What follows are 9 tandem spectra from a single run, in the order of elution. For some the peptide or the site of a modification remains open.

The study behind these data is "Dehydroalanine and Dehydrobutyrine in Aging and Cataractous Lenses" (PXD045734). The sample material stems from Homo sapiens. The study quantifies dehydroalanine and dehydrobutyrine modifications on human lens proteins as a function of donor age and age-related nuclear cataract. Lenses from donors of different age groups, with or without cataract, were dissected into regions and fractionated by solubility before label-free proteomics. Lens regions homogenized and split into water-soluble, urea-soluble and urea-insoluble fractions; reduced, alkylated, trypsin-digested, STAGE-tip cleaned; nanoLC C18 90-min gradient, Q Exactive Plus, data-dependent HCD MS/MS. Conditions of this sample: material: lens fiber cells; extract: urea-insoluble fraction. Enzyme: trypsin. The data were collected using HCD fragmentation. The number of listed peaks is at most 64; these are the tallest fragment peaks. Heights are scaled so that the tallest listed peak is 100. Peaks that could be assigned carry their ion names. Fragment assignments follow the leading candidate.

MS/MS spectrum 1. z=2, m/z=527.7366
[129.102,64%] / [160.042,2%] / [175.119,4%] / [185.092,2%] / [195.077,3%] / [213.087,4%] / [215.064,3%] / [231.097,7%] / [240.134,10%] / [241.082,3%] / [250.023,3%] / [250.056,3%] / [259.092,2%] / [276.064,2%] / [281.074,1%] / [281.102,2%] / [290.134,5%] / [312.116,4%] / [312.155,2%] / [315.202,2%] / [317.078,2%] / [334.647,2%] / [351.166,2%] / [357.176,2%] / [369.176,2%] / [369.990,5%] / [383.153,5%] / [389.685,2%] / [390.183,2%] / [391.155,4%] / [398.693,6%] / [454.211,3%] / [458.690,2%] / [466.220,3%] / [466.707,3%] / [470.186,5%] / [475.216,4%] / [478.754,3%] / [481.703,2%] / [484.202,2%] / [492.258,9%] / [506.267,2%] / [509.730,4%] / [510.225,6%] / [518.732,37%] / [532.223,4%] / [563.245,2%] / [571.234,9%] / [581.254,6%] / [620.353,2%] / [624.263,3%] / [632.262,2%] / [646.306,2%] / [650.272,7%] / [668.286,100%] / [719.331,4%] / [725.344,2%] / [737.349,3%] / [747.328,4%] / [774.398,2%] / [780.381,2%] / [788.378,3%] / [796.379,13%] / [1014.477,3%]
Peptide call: no confident match
Neutral mass: 1053.459 Da

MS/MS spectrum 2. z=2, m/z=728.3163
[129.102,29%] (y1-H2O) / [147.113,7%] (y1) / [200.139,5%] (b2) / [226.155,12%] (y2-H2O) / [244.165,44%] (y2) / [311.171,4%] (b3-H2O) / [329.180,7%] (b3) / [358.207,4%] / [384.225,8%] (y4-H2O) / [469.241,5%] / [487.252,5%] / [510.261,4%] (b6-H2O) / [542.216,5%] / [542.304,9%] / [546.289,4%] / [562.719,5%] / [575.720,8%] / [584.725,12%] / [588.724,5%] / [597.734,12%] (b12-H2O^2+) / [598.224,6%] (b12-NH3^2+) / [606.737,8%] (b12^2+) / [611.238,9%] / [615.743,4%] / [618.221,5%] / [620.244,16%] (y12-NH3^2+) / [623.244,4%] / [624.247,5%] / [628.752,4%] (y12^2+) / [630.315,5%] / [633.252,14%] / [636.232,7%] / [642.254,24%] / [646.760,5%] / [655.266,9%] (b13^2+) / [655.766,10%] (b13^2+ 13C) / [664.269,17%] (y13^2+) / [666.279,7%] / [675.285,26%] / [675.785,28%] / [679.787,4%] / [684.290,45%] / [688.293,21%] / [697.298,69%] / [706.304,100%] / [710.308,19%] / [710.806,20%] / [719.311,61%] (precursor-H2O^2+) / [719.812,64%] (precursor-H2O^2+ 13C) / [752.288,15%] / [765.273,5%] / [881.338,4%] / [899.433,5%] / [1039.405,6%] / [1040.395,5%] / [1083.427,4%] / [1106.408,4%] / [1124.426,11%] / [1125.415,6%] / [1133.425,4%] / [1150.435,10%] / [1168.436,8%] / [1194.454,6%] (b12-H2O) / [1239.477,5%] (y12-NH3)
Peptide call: KAEGAATEEEGTPK with a calcium ion in place of two protons (+37.947 Da) (unlocalised)
ID confidence: toss-up
Next best: n/a
Neutral mass: 1454.618 Da

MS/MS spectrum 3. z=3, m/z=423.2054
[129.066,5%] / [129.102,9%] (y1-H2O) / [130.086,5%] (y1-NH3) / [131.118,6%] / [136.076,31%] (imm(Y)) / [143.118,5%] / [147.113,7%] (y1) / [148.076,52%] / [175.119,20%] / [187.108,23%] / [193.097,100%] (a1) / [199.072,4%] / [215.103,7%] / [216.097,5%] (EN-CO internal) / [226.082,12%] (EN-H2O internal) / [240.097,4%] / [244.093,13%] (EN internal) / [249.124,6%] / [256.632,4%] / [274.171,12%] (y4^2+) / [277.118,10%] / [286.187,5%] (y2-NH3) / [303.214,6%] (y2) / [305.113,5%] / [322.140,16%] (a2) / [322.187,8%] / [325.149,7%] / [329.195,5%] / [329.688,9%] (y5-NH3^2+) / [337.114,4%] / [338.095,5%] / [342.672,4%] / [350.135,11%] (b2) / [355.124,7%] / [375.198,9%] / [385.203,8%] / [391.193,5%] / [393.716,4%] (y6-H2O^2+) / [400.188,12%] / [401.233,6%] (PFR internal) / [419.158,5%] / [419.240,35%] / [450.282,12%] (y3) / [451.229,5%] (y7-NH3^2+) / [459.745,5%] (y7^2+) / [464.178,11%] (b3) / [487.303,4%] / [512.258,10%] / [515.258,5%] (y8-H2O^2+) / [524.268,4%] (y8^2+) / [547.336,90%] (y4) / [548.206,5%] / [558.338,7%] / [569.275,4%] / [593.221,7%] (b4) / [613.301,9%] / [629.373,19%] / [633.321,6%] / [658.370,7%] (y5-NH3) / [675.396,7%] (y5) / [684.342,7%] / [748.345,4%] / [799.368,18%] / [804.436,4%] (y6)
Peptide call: (cam)-YENEQPFRK
ID confidence: very likely
Next best: n/a
Elemental formula: C56H82N16O18; Organism: Homo sapiens; Neutral mass: 1266.594 Da; Stretches of unproven order: none

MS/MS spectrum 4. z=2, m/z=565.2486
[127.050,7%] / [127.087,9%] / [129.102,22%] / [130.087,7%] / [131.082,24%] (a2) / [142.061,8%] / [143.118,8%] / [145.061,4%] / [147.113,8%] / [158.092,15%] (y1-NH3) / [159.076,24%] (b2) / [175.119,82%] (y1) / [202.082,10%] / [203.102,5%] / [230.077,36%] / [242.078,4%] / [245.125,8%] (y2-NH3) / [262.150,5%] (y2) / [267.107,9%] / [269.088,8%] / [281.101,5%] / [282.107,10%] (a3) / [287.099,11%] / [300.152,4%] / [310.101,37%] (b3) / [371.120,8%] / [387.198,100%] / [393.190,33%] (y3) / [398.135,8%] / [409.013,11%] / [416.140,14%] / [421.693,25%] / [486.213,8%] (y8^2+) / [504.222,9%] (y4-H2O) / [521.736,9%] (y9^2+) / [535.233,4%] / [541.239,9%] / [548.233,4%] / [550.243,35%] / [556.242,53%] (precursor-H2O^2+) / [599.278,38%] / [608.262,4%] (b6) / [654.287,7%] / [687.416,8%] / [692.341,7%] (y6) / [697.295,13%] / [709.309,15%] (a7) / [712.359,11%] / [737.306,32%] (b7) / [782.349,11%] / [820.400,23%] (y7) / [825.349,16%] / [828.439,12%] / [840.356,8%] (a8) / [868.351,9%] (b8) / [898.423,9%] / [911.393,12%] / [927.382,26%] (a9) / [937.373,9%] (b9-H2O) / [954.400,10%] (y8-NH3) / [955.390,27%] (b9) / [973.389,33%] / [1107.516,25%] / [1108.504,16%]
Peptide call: SAEQGLEMSR + a sodium ion in place of a proton (+21.982 Da) (site open)
ID confidence: very likely
Next best: n/a
Organism: Homo sapiens; Neutral mass: 1128.483 Da

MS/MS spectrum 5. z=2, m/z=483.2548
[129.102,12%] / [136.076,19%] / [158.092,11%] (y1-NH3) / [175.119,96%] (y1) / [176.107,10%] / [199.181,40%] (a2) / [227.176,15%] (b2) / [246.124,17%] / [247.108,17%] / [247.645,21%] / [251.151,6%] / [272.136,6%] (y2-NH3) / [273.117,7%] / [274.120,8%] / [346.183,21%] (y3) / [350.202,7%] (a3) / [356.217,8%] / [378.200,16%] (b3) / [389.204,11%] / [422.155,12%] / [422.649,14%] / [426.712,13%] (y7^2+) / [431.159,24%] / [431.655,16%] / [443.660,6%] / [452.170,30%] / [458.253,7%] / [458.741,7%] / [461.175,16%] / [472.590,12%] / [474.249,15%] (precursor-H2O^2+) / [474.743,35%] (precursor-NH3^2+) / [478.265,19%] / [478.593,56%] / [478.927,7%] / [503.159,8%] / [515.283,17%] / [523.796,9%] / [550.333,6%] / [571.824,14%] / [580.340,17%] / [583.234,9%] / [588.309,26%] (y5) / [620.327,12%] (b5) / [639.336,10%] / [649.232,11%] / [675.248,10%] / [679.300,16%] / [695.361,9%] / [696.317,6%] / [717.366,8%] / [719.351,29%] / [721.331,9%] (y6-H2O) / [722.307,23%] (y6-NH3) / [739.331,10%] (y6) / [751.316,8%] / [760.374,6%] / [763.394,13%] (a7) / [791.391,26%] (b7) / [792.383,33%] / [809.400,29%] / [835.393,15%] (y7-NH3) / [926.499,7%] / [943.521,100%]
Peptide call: IIEIEGNR + a sodium ion in place of a proton (+21.982 Da) (site open)
ID confidence: very likely
Next best: n/a
Organism: Homo sapiens; Neutral mass: 964.495 Da

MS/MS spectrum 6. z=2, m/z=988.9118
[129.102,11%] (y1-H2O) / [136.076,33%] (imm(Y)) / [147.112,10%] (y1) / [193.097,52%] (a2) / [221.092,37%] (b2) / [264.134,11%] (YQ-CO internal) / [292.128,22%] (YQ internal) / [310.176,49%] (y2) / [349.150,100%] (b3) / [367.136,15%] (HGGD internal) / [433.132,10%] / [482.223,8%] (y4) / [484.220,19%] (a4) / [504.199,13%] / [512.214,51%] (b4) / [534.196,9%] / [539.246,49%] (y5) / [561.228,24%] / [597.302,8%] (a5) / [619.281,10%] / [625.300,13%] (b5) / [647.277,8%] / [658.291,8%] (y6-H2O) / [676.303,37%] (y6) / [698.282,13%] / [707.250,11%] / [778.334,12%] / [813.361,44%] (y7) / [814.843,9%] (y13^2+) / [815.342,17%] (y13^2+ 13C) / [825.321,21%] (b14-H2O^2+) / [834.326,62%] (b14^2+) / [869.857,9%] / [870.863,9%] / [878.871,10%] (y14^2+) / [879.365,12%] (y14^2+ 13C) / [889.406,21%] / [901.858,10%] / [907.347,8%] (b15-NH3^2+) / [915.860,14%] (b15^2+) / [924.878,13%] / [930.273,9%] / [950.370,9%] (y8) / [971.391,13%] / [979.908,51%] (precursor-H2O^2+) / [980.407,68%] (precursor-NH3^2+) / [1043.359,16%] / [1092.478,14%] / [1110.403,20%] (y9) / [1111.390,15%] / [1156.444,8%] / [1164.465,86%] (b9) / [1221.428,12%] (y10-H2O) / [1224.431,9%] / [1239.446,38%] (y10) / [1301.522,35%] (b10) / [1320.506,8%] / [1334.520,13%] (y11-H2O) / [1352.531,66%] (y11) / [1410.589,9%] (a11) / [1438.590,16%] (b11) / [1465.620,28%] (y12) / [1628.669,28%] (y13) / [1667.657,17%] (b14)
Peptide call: GYQYILEC(cam)DHHGGDYK and a sodium ion in place of a proton (+21.982 Da), position not fixed by the fragments
ID confidence: very likely
Next best: n/a
Organism: Homo sapiens; Neutral mass: 1975.809 Da

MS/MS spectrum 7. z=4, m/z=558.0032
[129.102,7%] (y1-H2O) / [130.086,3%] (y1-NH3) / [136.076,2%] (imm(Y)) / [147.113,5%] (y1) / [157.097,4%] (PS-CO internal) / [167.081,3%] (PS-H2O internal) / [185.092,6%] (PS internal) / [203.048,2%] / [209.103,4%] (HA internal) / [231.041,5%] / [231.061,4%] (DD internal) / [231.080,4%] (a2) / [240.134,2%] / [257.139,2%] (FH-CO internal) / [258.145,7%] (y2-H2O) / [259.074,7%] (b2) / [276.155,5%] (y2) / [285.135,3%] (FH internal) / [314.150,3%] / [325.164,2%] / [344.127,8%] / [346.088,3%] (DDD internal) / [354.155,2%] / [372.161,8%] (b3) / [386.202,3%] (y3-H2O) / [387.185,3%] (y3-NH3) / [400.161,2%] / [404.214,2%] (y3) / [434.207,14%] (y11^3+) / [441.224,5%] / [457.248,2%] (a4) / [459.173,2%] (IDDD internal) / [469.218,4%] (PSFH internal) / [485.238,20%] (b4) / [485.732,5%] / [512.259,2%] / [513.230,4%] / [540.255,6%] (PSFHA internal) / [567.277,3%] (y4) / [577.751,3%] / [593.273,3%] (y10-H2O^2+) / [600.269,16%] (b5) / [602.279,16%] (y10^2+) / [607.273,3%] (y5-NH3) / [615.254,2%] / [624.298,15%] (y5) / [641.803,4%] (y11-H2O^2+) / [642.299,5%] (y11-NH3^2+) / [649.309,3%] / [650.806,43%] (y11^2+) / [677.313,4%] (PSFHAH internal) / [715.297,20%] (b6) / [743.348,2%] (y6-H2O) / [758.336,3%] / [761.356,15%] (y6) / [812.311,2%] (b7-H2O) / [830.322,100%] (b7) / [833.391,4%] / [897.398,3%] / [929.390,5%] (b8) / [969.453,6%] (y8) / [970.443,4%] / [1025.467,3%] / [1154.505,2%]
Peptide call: M(ox)E(-h2o)IIDDDVPSFHAHGYQEK
ID confidence: very likely
Next best: n/a
Elemental formula: C98H141N25O33S; Organism: Homo sapiens; Neutral mass: 2227.984 Da; Stretches of unproven order: M1-E2, S10-F11, H12-A13

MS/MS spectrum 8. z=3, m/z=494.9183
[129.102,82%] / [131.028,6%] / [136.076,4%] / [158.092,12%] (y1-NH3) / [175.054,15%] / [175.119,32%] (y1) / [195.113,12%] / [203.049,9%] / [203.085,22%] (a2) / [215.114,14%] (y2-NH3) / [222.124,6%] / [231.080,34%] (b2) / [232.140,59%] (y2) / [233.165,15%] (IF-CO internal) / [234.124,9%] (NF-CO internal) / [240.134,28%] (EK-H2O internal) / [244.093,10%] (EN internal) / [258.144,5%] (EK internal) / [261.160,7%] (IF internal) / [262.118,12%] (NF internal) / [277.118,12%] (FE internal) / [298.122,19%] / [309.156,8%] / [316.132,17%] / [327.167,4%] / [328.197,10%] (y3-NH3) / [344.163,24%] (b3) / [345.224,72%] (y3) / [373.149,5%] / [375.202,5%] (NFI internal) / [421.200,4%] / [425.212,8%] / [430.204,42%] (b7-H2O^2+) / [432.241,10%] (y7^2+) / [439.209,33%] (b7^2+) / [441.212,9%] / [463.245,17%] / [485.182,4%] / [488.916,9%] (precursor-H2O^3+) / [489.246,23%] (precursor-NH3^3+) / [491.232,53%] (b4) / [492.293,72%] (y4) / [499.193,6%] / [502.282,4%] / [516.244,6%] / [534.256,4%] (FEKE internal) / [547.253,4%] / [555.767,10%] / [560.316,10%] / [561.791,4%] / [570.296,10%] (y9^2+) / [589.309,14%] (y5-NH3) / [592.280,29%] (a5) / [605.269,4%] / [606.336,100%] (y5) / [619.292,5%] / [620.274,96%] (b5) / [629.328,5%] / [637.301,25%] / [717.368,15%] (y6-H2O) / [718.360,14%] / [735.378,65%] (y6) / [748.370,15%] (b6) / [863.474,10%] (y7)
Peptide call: M(ox)T(-h2o)IFEKENFIGR
ID confidence: very likely
Next best: n/a
Elemental formula: C67H103N17O19S; Organism: Homo sapiens; Neutral mass: 1481.733 Da; Stretches of unproven order: M1-T2

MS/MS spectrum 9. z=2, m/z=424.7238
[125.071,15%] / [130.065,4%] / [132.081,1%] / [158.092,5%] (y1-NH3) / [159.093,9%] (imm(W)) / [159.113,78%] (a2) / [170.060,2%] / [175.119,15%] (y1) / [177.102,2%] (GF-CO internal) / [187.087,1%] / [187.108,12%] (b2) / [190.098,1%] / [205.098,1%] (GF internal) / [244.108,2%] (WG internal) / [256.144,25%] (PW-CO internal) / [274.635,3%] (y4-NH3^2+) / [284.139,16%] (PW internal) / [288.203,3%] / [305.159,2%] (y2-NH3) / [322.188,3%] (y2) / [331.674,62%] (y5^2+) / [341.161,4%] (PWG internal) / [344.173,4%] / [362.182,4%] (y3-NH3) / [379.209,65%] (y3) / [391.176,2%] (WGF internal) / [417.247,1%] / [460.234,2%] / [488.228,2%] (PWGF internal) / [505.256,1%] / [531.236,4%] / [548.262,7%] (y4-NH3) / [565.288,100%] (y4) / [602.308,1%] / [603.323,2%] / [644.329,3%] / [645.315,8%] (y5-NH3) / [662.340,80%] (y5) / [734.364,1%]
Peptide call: SVPWGFR
ID confidence: near certain
Next best: n/a
Elemental formula: C41H57N11O9; Organism: Homo sapiens; Neutral mass: 847.433 Da; Specificity: one end was not made by the enzyme; Stretches of unproven order: S1-V2